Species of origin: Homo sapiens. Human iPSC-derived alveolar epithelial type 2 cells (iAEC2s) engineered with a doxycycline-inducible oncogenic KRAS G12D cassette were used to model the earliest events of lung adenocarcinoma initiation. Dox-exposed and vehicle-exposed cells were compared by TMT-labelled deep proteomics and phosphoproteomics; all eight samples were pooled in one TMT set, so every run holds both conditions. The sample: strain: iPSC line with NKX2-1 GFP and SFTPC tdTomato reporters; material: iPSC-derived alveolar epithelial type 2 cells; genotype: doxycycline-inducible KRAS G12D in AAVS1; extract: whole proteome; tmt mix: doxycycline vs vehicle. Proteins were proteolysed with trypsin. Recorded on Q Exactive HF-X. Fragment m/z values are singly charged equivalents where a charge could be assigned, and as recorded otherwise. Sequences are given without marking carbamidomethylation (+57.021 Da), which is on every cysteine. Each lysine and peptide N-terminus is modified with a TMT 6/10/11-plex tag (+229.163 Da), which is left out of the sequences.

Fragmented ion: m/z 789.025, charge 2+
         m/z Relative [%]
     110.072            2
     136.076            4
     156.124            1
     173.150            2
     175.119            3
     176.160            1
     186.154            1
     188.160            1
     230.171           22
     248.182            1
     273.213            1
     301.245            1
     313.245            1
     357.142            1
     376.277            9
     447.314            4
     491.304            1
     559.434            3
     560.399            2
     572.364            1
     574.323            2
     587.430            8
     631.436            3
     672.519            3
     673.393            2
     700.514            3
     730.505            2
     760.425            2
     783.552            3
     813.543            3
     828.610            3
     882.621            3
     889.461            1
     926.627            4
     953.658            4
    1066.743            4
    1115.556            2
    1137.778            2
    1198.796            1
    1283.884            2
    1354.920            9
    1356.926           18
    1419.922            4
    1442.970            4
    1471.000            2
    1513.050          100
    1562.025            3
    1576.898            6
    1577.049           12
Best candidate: KLM[Oxidation]VALAK, 90%
Chemical formula: C64[13C]12H136N13[15N]3O16S
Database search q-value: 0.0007
Observed mass: 1576.035 Da
Order taken from the database: none
Identified fragments: whole tag at 230.171 | y1 at 376.277 | y2 at 447.314 | a1 at 559.434 | y3 at 560.399 | b1 at 587.430 | y4 at 631.436 | a2 at 672.519 | b2 at 700.514 | y5 at 730.505 | b3-CH4SO at 783.552 | y6-CH4SO at 813.543 | b4-CH4SO at 882.621 | y7-CH4SO at 926.627 | b5-CH4SO at 953.658 | b6-CH4SO at 1066.743 | b7-CH4SO at 1137.778 | p at 1577.049